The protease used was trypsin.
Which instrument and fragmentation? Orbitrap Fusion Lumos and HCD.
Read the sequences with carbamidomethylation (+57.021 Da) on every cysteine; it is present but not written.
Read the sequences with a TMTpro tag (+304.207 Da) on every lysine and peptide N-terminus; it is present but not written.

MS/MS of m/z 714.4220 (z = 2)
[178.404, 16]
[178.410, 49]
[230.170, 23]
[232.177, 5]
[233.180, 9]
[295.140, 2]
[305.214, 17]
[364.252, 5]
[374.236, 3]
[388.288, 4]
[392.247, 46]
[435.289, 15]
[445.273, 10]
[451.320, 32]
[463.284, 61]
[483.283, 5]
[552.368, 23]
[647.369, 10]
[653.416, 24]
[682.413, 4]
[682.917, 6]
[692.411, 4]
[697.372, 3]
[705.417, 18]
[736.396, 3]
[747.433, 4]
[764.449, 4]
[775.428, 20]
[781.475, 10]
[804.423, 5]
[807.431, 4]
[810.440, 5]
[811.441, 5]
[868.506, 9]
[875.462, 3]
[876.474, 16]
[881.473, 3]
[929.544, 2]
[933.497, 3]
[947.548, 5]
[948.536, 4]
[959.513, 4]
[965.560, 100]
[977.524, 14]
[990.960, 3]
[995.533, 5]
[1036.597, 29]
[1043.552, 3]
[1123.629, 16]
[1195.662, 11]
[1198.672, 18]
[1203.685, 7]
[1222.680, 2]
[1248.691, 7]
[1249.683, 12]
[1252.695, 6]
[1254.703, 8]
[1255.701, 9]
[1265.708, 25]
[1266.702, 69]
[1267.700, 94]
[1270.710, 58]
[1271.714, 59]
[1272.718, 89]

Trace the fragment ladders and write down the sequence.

The precursor, m/z 714.4220 with charge state 2+, has neutral mass 1426.829 Da.

Reading the y ions from the C-terminus, with water plus a proton (19.018) as the start:
y1 451.320: +432.302 = K(+304.21)
y2 552.368: +101.048 = T
y3 653.416: +101.048 = T
y4 781.475: +128.059 = Q
y5 868.506: +87.031 = S
y6 965.560: +97.054 = P
y7 1036.597: +71.037 = A
Step from the last y ion to MH+: 391.24 = S with the terminal +304.21

b ions in order from the N-terminus, measured from a proton (1.007):
b1 392.247: +391.240 = S with the terminal +304.21
b2 463.284: +71.037 = A
b4 647.369: +184.085 = possibly P + S
b5 775.428: +128.059 = Q
b6 876.474: +101.046 = T
b7 977.524: +101.050 = T
Step from the last b ion to MH+ less water: 432.30 = K(+304.21)

The peptide that matches is SAPSQTTK, with a calculated mass of 1426.828 Da.

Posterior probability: 99%
Matched peaks:
  305.214 intact tag
  364.252 a1
  392.247 b1
  435.289 a2
  445.273 b2-H2O
  451.320 y1
  463.284 b2
  483.283 y6++
  552.368 y2
  647.369 b4
  653.416 y3
  705.417 prec-H2O++
  747.433 a5
  764.449 y4-NH3
  775.428 b5
  781.475 y4
  868.506 y5
  876.474 b6
  947.548 y6-H2O
  948.536 y6-NH3
  959.513 b7-H2O
  965.560 y6
  977.524 b7
  1036.597 y7